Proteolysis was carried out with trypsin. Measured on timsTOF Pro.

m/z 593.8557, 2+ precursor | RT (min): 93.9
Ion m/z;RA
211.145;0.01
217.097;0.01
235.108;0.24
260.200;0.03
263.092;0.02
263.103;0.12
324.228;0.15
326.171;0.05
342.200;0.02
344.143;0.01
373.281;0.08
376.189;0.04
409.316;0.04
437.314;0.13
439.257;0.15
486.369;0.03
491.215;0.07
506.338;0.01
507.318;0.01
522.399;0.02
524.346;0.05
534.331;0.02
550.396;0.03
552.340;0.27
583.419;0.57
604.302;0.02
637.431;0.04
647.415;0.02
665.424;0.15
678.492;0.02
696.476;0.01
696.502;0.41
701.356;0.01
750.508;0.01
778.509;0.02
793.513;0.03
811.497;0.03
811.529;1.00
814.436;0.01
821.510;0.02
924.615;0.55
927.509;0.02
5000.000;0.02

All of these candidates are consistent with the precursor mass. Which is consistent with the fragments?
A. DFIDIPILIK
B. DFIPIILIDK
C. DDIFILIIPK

Chosen: A (DFIDIPILIK).

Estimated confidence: high, 99%
Assignments:
260.200 y2
373.281 y3
486.369 y4
583.419 y5
696.502 y6
811.529 y7
924.615 y8
263.103 b2
376.189 b3
491.215 b4
604.302 b5
701.356 b6
814.436 b7
793.513 y7-H2O
235.108 a2
211.145 internal IP
324.228 internal IPI
326.171 internal DIP
342.200 internal IDI
437.314 internal IPIL
439.257 internal IDIP